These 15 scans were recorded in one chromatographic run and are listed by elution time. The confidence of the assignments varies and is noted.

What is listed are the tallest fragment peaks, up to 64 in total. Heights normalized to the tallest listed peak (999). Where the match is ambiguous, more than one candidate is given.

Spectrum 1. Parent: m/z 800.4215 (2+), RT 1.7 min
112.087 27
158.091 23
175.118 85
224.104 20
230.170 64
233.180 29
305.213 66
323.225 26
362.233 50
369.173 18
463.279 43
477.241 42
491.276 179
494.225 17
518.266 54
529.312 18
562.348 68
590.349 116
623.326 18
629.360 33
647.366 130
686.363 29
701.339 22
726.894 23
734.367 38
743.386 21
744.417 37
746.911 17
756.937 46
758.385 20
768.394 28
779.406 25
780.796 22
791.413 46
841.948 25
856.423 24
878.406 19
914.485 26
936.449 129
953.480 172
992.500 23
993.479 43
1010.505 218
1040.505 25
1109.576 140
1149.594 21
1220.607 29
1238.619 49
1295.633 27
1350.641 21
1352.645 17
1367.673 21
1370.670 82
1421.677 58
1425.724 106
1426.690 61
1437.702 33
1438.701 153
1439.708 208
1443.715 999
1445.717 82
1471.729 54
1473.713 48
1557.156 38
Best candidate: (tmtpro)-GEVGPP(ox)GPAGSAGAR - 0.90
Assigned peaks:
112.087 27 immonium R-NH3
158.091 23 y_1-NH3
175.118 85 y_1
224.104 20 ?
230.170 64 ?
233.180 29 ?
305.213 66 cleaved tag
323.225 26 ?
362.233 50 b_1
369.173 18 ?
463.279 43 a_2
477.241 42 y_11++
491.276 179 b_2
494.225 17 ?
518.266 54 y_6
529.312 18 ?
562.348 68 a_3
590.349 116 b_3
623.326 18 ?
629.360 33 b_4-H2O
647.366 130 b_4
686.363 29 y_8
701.339 22 ?
726.894 23 ?
734.367 38 ?
743.386 21 y_9
744.417 37 b_5
746.911 17 ?
756.937 46 ?
758.385 20 ?
768.394 28 ?
779.406 25 ?
780.796 22 ?
791.413 46 p-H2O++
841.948 25 ?
856.423 24 y_10
878.406 19 ?
914.485 26 b_7
936.449 129 y_11-NH3
953.480 172 y_11
992.500 23 y_12-H2O
993.479 43 y_12-NH3
1010.505 218 y_12
1040.505 25 ?
1109.576 140 y_13
1149.594 21 ?
1220.607 29 y_14-H2O
1238.619 49 y_14
1295.633 27 ?
1350.641 21 ?
1352.645 17 ?
1367.673 21 ?
1370.670 82 ?
1421.677 58 ?
1425.724 106 b_14
1426.690 61 ?
1437.702 33 ?
1438.701 153 ?
1439.708 208 ?
1443.715 999 ?
1445.717 82 ?
1471.729 54 ?
1473.713 48 ?
1557.156 38 ?

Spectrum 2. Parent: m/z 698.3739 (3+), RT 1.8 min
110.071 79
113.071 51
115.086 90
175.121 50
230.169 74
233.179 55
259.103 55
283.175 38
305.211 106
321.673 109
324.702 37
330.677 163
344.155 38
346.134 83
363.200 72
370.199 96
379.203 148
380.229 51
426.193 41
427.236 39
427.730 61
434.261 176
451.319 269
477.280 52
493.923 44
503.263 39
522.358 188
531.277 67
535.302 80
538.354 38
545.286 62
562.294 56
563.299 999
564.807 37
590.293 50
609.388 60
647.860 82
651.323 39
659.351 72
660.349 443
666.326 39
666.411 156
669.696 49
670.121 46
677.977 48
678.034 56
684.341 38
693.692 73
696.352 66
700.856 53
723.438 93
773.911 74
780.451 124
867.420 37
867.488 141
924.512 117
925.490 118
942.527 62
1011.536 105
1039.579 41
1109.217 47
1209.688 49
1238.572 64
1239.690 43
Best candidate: (tmtpro)-EEPPPARSGSGGGSAK(tmtpro) selected as M+1 - 0.90
Assigned peaks:
110.071 79 ?
113.071 51 ?
115.086 90 ?
175.121 50 ?
230.169 74 ?
233.179 55 ?
259.103 55 int(GSGG)
283.175 38 ?
305.211 106 ?
321.673 109 ?
324.702 37 y_4-H2O++
330.677 163 ?
344.155 38 ?
346.134 83 ?
363.200 72 int(PPPA)
370.199 96 ?
379.203 148 ?
380.229 51 ?
426.193 41 ?
427.236 39 ?
427.730 61 ?
434.261 176 b_1
451.319 269 y_1
477.280 52 ?
493.923 44 ?
503.263 39 ?
522.358 188 y_2
531.277 67 ?
535.302 80 a_2
538.354 38 ?
545.286 62 b_2-H2O
562.294 56 ?
563.299 999 b_2
564.807 37 ?
590.293 50 ?
609.388 60 y_3
647.860 82 ?
651.323 39 ?
659.351 72 y_12-H2O++
660.349 443 b_3
666.326 39 ?
666.411 156 y_4
669.696 49 ?
670.121 46 ?
677.977 48 ?
678.034 56 ?
684.341 38 ?
693.692 73 ?
696.352 66 ?
700.856 53 ?
723.438 93 y_5
773.911 74 ?
780.451 124 y_6
867.420 37 ?
867.488 141 y_7
924.512 117 y_8
925.490 118 b_6
942.527 62 ?
1011.536 105 y_9
1039.579 41 ?
1109.217 47 ?
1209.688 49 ?
1238.572 64 ?
1239.690 43 ?

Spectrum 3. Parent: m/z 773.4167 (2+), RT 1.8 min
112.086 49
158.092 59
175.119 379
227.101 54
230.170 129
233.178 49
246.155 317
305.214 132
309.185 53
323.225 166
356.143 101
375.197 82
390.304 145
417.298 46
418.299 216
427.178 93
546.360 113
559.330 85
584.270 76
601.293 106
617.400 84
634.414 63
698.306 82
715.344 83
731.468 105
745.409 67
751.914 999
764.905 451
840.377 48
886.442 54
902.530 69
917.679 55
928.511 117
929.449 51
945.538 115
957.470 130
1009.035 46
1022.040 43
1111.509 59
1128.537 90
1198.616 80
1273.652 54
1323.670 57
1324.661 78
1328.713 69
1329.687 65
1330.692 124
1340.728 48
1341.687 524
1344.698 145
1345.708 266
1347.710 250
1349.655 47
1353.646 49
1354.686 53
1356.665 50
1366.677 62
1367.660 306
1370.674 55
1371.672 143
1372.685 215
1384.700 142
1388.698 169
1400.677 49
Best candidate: (tmtpro)-IQAR(cit)GNPEEAR - 0.85
Assigned peaks:
112.086 49 immonium R-NH3
158.092 59 y_1-NH3
175.119 379 y_1
227.101 54 ?
230.170 129 ?
233.178 49 ?
246.155 317 y_2
305.214 132 cleaved tag
309.185 53 ?
323.225 166 ?
356.143 101 int(PEE)
375.197 82 y_3
390.304 145 a_1
417.298 46 ?
418.299 216 b_1
427.178 93 ?
546.360 113 b_2
559.330 85 ?
584.270 76 y_5-NH3
601.293 106 y_5
617.400 84 b_3
634.414 63 ?
698.306 82 y_6-NH3
715.344 83 y_6
731.468 105 ?
745.409 67 ?
751.914 999 ?
764.905 451 p-NH3++
840.377 48 ?
886.442 54 ?
902.530 69 ?
917.679 55 ?
928.511 117 b_6-NH3
929.449 51 y_8
945.538 115 b_6
957.470 130 ?
1009.035 46 ?
1022.040 43 ?
1111.509 59 y_10-NH3
1128.537 90 y_10
1198.616 80 ?
1273.652 54 ?
1323.670 57 ?
1324.661 78 ?
1328.713 69 ?
1329.687 65 ?
1330.692 124 ?
1340.728 48 ?
1341.687 524 ?
1344.698 145 ?
1345.708 266 ?
1347.710 250 ?
1349.655 47 ?
1353.646 49 ?
1354.686 53 b_10-NH3
1356.665 50 ?
1366.677 62 ?
1367.660 306 ?
1370.674 55 ?
1371.672 143 ?
1372.685 215 ?
1384.700 142 ?
1388.698 169 ?
1400.677 49 ?

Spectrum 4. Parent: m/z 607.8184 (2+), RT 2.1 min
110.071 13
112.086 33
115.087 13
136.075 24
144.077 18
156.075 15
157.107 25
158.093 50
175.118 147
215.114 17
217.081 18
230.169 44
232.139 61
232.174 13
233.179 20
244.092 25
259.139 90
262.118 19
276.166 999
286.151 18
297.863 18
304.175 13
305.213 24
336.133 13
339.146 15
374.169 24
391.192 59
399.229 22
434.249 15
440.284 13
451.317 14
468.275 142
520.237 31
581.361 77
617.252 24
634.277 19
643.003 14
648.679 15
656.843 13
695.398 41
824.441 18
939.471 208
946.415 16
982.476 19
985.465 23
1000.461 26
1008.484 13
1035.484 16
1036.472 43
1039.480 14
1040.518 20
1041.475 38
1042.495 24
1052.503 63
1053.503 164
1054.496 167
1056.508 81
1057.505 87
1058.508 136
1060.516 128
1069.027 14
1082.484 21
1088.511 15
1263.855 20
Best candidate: (tmtpro)-YLNEDTR - 0.99
Assigned peaks:
110.071 13 ?
112.086 33 immonium R-NH3
115.087 13 ?
136.075 24 immonium Y
144.077 18 ?
156.075 15 ?
157.107 25 y_1-H2O
158.093 50 y_1-NH3
175.118 147 y_1
215.114 17 ?
217.081 18 int(DT)
230.169 44 ?
232.139 61 ?
232.174 13 ?
233.179 20 ?
244.092 25 int(NE)
259.139 90 y_2-NH3
262.118 19 ?
276.166 999 y_2
286.151 18 ?
297.863 18 ?
304.175 13 ?
305.213 24 cleaved tag
336.133 13 ?
339.146 15 ?
374.169 24 y_3-NH3
391.192 59 y_3
399.229 22 ?
434.249 15 ?
440.284 13 a_1
451.317 14 ?
468.275 142 b_1
520.237 31 y_4
581.361 77 b_2
617.252 24 y_5-NH3
634.277 19 y_5
643.003 14 ?
648.679 15 ?
656.843 13 ?
695.398 41 b_3
824.441 18 b_4
939.471 208 b_5
946.415 16 ?
982.476 19 ?
985.465 23 ?
1000.461 26 ?
1008.484 13 ?
1035.484 16 ?
1036.472 43 ?
1039.480 14 ?
1040.518 20 b_6
1041.475 38 ?
1042.495 24 ?
1052.503 63 ?
1053.503 164 ?
1054.496 167 ?
1056.508 81 ?
1057.505 87 ?
1058.508 136 ?
1060.516 128 ?
1069.027 14 ?
1082.484 21 ?
1088.511 15 ?
1263.855 20 ?

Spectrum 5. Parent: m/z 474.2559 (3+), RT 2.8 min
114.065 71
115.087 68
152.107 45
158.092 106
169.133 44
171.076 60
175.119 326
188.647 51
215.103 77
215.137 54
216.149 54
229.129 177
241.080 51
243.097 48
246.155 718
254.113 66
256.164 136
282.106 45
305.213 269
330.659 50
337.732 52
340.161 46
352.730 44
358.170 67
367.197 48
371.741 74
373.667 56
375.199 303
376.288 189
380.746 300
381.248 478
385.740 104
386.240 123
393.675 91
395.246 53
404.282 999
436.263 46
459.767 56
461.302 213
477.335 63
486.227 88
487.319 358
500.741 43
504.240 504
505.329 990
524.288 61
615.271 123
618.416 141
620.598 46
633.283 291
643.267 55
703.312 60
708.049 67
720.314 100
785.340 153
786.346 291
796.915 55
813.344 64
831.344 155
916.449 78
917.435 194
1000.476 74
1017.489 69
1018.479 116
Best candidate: unidentified

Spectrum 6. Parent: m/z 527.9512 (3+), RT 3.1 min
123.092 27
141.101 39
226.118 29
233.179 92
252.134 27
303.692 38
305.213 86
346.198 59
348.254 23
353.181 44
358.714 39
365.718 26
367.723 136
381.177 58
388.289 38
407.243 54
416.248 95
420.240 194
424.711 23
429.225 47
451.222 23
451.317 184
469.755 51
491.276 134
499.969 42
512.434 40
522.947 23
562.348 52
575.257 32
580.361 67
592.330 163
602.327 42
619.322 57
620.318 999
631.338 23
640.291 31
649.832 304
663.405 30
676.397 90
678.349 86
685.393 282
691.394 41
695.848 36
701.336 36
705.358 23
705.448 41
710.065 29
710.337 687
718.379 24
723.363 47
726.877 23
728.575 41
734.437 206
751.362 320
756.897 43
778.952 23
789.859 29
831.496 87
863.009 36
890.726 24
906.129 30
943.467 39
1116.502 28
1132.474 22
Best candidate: (tmtpro)-DAEMPAT(-h2o)EK(tmtpro) - 0.85
Assigned peaks:
123.092 27 ?
141.101 39 ?
226.118 29 ?
233.179 92 ?
252.134 27 int(PAT(-h2o))
303.692 38 ?
305.213 86 cleaved tag
346.198 59 ?
348.254 23 ?
353.181 44 ?
358.714 39 y_4-H2O++
365.718 26 ?
367.723 136 y_4++
381.177 58 int(PAT(-h2o)E)
388.289 38 ?
407.243 54 y_5-H2O++
416.248 95 y_5++
420.240 194 b_1
424.711 23 ?
429.225 47 ?
451.222 23 ?
451.317 184 y_1
469.755 51 ?
491.276 134 b_2
499.969 42 ?
512.434 40 ?
522.947 23 ?
562.348 52 y_2-H2O
575.257 32 ?
580.361 67 y_2
592.330 163 a_3
602.327 42 ?
619.322 57 ?
620.318 999 b_3
631.338 23 ?
640.291 31 ?
649.832 304 ?
663.405 30 y_3
676.397 90 ?
678.349 86 ?
685.393 282 ?
691.394 41 ?
695.848 36 ?
701.336 36 ?
705.358 23 ?
705.448 41 ?
710.065 29 ?
710.337 687 ?
718.379 24 ?
723.363 47 a_4
726.877 23 ?
728.575 41 ?
734.437 206 y_4
751.362 320 b_4
756.897 43 ?
778.952 23 ?
789.859 29 ?
831.496 87 y_5
863.009 36 ?
890.726 24 ?
906.129 30 ?
943.467 39 ?
1116.502 28 ?
1132.474 22 ?

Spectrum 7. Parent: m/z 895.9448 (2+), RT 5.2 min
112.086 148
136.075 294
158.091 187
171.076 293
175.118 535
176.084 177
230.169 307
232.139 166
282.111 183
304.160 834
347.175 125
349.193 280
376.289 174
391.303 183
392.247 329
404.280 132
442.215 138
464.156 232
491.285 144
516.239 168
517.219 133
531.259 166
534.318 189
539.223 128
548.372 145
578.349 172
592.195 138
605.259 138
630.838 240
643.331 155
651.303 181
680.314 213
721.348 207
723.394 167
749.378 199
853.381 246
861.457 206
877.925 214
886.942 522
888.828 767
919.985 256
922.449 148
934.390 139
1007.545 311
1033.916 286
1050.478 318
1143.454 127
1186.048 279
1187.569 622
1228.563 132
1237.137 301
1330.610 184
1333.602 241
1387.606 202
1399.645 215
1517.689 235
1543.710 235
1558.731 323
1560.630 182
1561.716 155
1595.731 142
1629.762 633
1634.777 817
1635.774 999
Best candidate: (tmtpro)-VSSYVGENAEFER - 0.99
Assigned peaks:
112.086 148 immonium R-NH3
136.075 294 immonium Y
158.091 187 y_1-NH3
171.076 293 ?
175.118 535 y_1
176.084 177 ?
230.169 307 ?
232.139 166 ?
282.111 183 ?
304.160 834 y_2
347.175 125 ?
349.193 280 ?
376.289 174 a_1
391.303 183 ?
392.247 329 ?
404.280 132 b_1
442.215 138 ?
464.156 232 ?
491.285 144 ?
516.239 168 ?
517.219 133 ?
531.259 166 ?
534.318 189 ?
539.223 128 ?
548.372 145 ?
578.349 172 b_3
592.195 138 ?
605.259 138 ?
630.838 240 ?
643.331 155 ?
651.303 181 y_5
680.314 213 ?
721.348 207 ?
723.394 167 b_4-H2O
749.378 199 ?
853.381 246 ?
861.457 206 ?
877.925 214 ?
886.942 522 p-H2O++
888.828 767 ?
919.985 256 ?
922.449 148 ?
934.390 139 y_8-NH3
1007.545 311 ?
1033.916 286 ?
1050.478 318 y_9
1143.454 127 ?
1186.048 279 ?
1187.569 622 ?
1228.563 132 ?
1237.137 301 ?
1330.610 184 ?
1333.602 241 ?
1387.606 202 y_12
1399.645 215 ?
1517.689 235 ?
1543.710 235 ?
1558.731 323 ?
1560.630 182 ?
1561.716 155 ?
1595.731 142 ?
1629.762 633 ?
1634.777 817 ?
1635.774 999 ?

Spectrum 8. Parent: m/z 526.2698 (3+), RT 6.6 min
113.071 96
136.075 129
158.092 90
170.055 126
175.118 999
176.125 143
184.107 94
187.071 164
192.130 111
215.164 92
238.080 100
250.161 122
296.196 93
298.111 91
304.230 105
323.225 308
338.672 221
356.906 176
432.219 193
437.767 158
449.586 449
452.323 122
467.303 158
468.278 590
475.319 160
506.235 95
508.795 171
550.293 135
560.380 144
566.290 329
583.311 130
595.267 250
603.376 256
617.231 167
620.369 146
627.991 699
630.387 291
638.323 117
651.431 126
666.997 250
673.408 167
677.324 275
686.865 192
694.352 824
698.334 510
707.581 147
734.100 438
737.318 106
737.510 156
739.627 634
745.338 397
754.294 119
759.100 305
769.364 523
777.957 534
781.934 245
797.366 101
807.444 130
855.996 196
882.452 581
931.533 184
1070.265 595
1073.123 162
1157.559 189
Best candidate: (tmtpro)-YDDAIQLYDR selected as M+1 - 0.99
Assigned peaks:
113.071 96 ?
136.075 129 immonium Y
158.092 90 y_1-NH3
170.055 126 ?
175.118 999 y_1
176.125 143 ?
184.107 94 ?
187.071 164 ?
192.130 111 ?
215.164 92 ?
238.080 100 ?
250.161 122 ?
296.196 93 ?
298.111 91 ?
304.230 105 ?
323.225 308 ?
338.672 221 y_5-H2O++
356.906 176 ?
432.219 193 ?
437.767 158 ?
449.586 449 ?
452.323 122 ?
467.303 158 ?
468.278 590 b_1
475.319 160 ?
506.235 95 ?
508.795 171 ?
550.293 135 ?
560.380 144 ?
566.290 329 y_4
583.311 130 b_2
595.267 250 ?
603.376 256 ?
617.231 167 ?
620.369 146 ?
627.991 699 ?
630.387 291 ?
638.323 117 ?
651.431 126 ?
666.997 250 ?
673.408 167 ?
677.324 275 y_5-NH3
686.865 192 ?
694.352 824 y_5
698.334 510 b_3
707.581 147 ?
734.100 438 ?
737.318 106 ?
737.510 156 ?
739.627 634 ?
745.338 397 ?
754.294 119 ?
759.100 305 ?
769.364 523 b_4
777.957 534 ?
781.934 245 ?
797.366 101 ?
807.444 130 y_6
855.996 196 ?
882.452 581 b_5
931.533 184 ?
1070.265 595 ?
1073.123 162 ?
1157.559 189 ?

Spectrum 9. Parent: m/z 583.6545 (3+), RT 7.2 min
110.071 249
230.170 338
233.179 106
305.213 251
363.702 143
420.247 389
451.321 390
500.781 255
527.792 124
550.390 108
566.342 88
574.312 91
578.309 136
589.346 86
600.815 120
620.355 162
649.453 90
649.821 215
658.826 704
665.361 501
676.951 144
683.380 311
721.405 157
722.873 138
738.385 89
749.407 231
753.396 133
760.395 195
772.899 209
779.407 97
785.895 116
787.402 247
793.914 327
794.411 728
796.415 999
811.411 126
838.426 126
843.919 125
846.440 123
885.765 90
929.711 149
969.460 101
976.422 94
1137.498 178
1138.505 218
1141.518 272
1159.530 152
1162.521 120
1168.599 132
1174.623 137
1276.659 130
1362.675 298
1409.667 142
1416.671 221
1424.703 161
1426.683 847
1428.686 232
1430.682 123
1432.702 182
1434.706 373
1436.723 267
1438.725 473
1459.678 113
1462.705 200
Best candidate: not identified

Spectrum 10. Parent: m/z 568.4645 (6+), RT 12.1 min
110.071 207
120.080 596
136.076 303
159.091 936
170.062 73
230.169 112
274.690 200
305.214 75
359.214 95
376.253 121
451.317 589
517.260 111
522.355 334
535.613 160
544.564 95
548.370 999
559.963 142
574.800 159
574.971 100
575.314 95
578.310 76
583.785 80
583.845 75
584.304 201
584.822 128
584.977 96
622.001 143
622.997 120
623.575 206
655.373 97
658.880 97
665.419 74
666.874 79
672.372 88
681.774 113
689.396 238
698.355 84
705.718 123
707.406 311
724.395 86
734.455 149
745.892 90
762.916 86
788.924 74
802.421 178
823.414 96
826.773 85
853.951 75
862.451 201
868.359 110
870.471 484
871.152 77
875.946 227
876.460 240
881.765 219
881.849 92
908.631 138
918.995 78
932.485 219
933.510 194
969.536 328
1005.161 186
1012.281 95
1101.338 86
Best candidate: (tmtpro)-SGAFGHLFRPDNFIFGQSGAGNNWAK(tmtpro) selected as M+2 - 0.60
Assigned peaks:
110.071 207 immonium H
120.080 596 immonium F
136.076 303 ?
159.091 936 immonium W
170.062 73 ?
230.169 112 ?
274.690 200 ?
305.214 75 cleaved tag
359.214 95 ?
376.253 121 ?
451.317 589 y_1
517.260 111 ?
522.355 334 y_2
535.613 160 ?
544.564 95 ?
548.370 999 ?
559.963 142 ?
574.800 159 ?
574.971 100 ?
575.314 95 ?
578.310 76 ?
583.785 80 ?
583.845 75 ?
584.304 201 b_13+++
584.822 128 ?
584.977 96 ?
622.001 143 b_14+++
622.997 120 ?
623.575 206 ?
655.373 97 ?
658.880 97 ?
665.419 74 ?
666.874 79 ?
672.372 88 ?
681.774 113 ?
689.396 238 ?
698.355 84 ?
705.718 123 ?
707.406 311 ?
724.395 86 b_5
734.455 149 ?
745.892 90 ?
762.916 86 ?
788.924 74 ?
802.421 178 b_12++
823.414 96 b_21+++
826.773 85 ?
853.951 75 ?
862.451 201 ?
868.359 110 ?
870.471 484 ?
871.152 77 ?
875.946 227 b_13++
876.460 240 ?
881.765 219 ?
881.849 92 ?
908.631 138 ?
918.995 78 ?
932.485 219 b_14++
933.510 194 ?
969.536 328 ?
1005.161 186 ?
1012.281 95 ?
1101.338 86 ?

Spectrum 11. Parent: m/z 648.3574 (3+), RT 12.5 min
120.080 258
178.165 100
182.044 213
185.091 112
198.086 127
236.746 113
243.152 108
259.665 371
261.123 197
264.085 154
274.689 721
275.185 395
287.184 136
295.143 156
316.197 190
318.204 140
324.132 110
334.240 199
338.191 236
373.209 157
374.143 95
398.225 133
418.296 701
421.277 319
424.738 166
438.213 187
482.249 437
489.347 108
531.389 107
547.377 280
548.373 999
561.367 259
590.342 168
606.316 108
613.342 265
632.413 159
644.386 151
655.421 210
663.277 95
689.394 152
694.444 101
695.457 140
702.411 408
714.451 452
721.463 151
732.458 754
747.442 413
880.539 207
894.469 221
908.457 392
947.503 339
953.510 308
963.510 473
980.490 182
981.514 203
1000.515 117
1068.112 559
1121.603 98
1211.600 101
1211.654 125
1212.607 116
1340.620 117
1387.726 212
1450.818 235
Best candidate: (tmtpro)-IMN(-nh3)TFSVMPSPK(tmtpro) - 0.40
Assigned peaks:
120.080 258 immonium F
178.165 100 ?
182.044 213 ?
185.091 112 ?
198.086 127 ?
236.746 113 ?
243.152 108 ?
259.665 371 ?
261.123 197 ?
264.085 154 ?
274.689 721 y_2++
275.185 395 ?
287.184 136 ?
295.143 156 ?
316.197 190 ?
318.204 140 y_3++
324.132 110 ?
334.240 199 ?
338.191 236 ?
373.209 157 ?
374.143 95 ?
398.225 133 ?
418.296 701 b_1
421.277 319 ?
424.738 166 ?
438.213 187 ?
482.249 437 ?
489.347 108 ?
531.389 107 ?
547.377 280 ?
548.373 999 y_2
561.367 259 ?
590.342 168 ?
606.316 108 ?
613.342 265 ?
632.413 159 ?
644.386 151 ?
655.421 210 ?
663.277 95 ?
689.394 152 ?
694.444 101 ?
695.457 140 ?
702.411 408 ?
714.451 452 y_4-H2O
721.463 151 ?
732.458 754 y_4
747.442 413 ?
880.539 207 ?
894.469 221 b_5
908.457 392 ?
947.503 339 ?
953.510 308 a_6
963.510 473 b_6-H2O
980.490 182 ?
981.514 203 b_6
1000.515 117 ?
1068.112 559 ?
1121.603 98 ?
1211.600 101 b_8
1211.654 125 ?
1212.607 116 b_8 isotope
1340.620 117 ?
1387.726 212 ?
1450.818 235 ?

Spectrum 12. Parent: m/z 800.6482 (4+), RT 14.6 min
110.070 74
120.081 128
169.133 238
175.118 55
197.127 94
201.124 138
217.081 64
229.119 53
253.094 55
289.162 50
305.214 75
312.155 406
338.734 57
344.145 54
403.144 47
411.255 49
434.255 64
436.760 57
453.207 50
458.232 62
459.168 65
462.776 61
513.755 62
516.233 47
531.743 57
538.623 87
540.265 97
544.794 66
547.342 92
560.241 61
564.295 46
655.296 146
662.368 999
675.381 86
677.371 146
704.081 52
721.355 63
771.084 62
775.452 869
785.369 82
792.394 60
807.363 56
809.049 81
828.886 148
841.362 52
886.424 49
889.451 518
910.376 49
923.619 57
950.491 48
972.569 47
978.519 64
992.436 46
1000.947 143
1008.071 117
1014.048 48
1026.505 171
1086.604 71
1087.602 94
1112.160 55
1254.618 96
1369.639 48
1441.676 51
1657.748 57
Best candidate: (tmtpro)-ELDLPVDLDDISEADLDHPDLFQNR selected as M+1 - 0.99
Assigned peaks:
110.070 74 immonium H
120.081 128 immonium F
169.133 238 int(PV-CO)
175.118 55 y_1
197.127 94 int(PV)
201.124 138 int(IS)
217.081 64 int(SE)
229.119 53 int(LD)
253.094 55 int(DH)
289.162 50 y_2
305.214 75 cleaved tag
312.155 406 int(PVD)
338.734 57 ?
344.145 54 int(DLD)
403.144 47 int(SEAD)
411.255 49 ?
434.255 64 b_1
436.760 57 ?
453.207 50 ?
458.232 62 ?
459.168 65 int(DLDD)
462.776 61 ?
513.755 62 y_8++
516.233 47 ?
531.743 57 ?
538.623 87 ?
540.265 97 int(PVDLD)
544.794 66 ?
547.342 92 b_2
560.241 61 ?
564.295 46 y_4
655.296 146 int(PVDLDD)
662.368 999 b_3
675.381 86 ?
677.371 146 y_5
704.081 52 ?
721.355 63 ?
771.084 62 ?
775.452 869 b_4
785.369 82 y_13++
792.394 60 y_6
807.363 56 ?
809.049 81 ?
828.886 148 y_14++
841.362 52 ?
886.424 49 ?
889.451 518 y_7
910.376 49 ?
923.619 57 ?
950.491 48 ?
972.569 47 ?
978.519 64 ?
992.436 46 ?
1000.947 143 ?
1008.071 117 ?
1014.048 48 ?
1026.505 171 y_8
1086.604 71 b_7
1087.602 94 b_7 isotope
1112.160 55 ?
1254.618 96 y_10
1369.639 48 y_11
1441.676 51 ?
1657.748 57 ?

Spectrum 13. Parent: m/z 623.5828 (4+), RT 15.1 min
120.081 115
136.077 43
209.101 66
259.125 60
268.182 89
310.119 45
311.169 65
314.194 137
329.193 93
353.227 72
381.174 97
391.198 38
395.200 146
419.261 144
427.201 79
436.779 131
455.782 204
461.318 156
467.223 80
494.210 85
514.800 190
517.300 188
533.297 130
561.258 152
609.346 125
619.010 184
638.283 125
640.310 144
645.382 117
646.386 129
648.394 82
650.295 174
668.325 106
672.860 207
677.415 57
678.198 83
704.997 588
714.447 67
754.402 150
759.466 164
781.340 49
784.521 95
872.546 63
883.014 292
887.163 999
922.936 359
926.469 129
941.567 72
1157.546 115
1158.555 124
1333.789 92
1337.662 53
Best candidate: (tmtpro)-NVQLLSQFVSPFTGC(cam)IYGR selected as M+1 - 0.85
Assigned peaks:
120.081 115 immonium F
136.077 43 immonium Y
209.101 66 ?
259.125 60 ?
268.182 89 ?
310.119 45 ?
311.169 65 ?
314.194 137 ?
329.193 93 ?
353.227 72 ?
381.174 97 ?
391.198 38 ?
395.200 146 y_3
419.261 144 b_1
427.201 79 ?
436.779 131 ?
455.782 204 ?
461.318 156 ?
467.223 80 ?
494.210 85 ?
514.800 190 ?
517.300 188 ?
533.297 130 ?
561.258 152 ?
609.346 125 ?
619.010 184 ?
638.283 125 ?
640.310 144 ?
645.382 117 ?
646.386 129 b_3
648.394 82 ?
650.295 174 ?
668.325 106 y_5
672.860 207 ?
677.415 57 ?
678.198 83 ?
704.997 588 ?
714.447 67 ?
754.402 150 ?
759.466 164 b_4
781.340 49 ?
784.521 95 ?
872.546 63 b_5
883.014 292 ?
887.163 999 ?
922.936 359 ?
926.469 129 ?
941.567 72 b_6-H2O
1157.546 115 y_10
1158.555 124 y_10 isotope
1333.789 92 b_9
1337.662 53 ?

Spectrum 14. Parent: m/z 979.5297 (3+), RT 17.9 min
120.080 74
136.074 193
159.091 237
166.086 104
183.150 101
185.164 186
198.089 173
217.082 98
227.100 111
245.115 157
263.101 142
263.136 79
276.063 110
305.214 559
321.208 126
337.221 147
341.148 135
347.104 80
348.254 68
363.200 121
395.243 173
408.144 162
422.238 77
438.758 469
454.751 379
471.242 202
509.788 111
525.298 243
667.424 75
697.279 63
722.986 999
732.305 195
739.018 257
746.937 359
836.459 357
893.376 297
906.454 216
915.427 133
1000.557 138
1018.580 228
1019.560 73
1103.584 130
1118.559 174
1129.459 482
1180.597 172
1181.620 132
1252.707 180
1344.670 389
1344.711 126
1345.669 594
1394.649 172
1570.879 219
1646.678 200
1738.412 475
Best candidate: (tmtpro)-WLWLDYVLVVPENVYSFGYLR selected as M+1 - 0.60
Assigned peaks:
120.080 74 immonium F
136.074 193 immonium Y
159.091 237 immonium W
166.086 104 ?
183.150 101 ?
185.164 186 ?
198.089 173 ?
217.082 98 ?
227.100 111 ?
245.115 157 ?
263.101 142 ?
263.136 79 ?
276.063 110 ?
305.214 559 cleaved tag
321.208 126 ?
337.221 147 ?
341.148 135 ?
347.104 80 ?
348.254 68 ?
363.200 121 ?
395.243 173 ?
408.144 162 ?
422.238 77 ?
438.758 469 ?
454.751 379 ?
471.242 202 ?
509.788 111 ?
525.298 243 ?
667.424 75 ?
697.279 63 ?
722.986 999 ?
732.305 195 ?
739.018 257 ?
746.937 359 ?
836.459 357 ?
893.376 297 ?
906.454 216 ?
915.427 133 ?
1000.557 138 b_5-H2O
1018.580 228 b_5
1019.560 73 ?
1103.584 130 ?
1118.559 174 y_9
1129.459 482 ?
1180.597 172 ?
1181.620 132 b_6
1252.707 180 ?
1344.670 389 y_11
1344.711 126 ?
1345.669 594 y_11 isotope
1394.649 172 ?
1570.879 219 ?
1646.678 200 ?
1738.412 475 ?

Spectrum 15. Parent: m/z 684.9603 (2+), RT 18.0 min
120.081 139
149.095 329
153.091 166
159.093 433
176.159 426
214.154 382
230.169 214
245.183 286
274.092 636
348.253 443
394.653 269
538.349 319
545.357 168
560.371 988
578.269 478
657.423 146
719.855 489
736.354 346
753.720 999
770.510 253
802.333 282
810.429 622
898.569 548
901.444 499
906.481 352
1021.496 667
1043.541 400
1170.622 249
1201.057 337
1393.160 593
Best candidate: (tmtpro)-AALPLQLLLL - 0.99
Assigned peaks:
120.081 139 ?
149.095 329 ?
153.091 166 ?
159.093 433 ?
176.159 426 ?
214.154 382 ?
230.169 214 ?
245.183 286 y_2
274.092 636 ?
348.253 443 a_1
394.653 269 ?
538.349 319 ?
545.357 168 ?
560.371 988 b_3
578.269 478 ?
657.423 146 b_4
719.855 489 ?
736.354 346 ?
753.720 999 ?
770.510 253 b_5
802.333 282 ?
810.429 622 ?
898.569 548 b_6
901.444 499 ?
906.481 352 ?
1021.496 667 ?
1043.541 400 ?
1170.622 249 ?
1201.057 337 ?
1393.160 593 ?

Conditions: The sample was taken from Homo sapiens. Post-mortem spinal cord tissue from C9orf72 ALS patients treated with the antisense oligonucleotide BIIB078, untreated C9orf72 ALS cases and controls was profiled by global proteomics to assess target engagement and proteome changes. Samples were TMT-multiplexed in two batches, each fractionated offline by high-pH reversed-phase chromatography. The sample: run type: fraction series; material: spinal cord tissue; extract: high-pH reversed-phase peptide fraction; fraction: 49. The protease used was trypsin. Precursors were fragmented using HCD; instrument: Orbitrap Astral.